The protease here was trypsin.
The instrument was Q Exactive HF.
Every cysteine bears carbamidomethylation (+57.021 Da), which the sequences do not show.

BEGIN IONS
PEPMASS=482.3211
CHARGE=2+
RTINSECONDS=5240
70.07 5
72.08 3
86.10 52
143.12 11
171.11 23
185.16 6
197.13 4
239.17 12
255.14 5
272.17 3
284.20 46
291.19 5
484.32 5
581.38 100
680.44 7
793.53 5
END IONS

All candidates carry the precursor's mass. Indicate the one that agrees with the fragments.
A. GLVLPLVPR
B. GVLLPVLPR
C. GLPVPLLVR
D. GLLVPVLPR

(D)
The matched b and y ions number 6 for A, 4 for B, 2 for C and 8 for D.

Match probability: 0.99
Peak assignments: {"70.07": "imm P", "72.08": "imm V", "86.10": "imm L/I", "143.12": "a2", "171.11": "b2", "197.13": "internal-VP", "255.14": "y2-NH3", "272.17": "y2", "284.20": "b3", "291.19": "y5 2+", "484.32": "y4", "581.38": "y5", "680.44": "y6", "793.53": "y7"}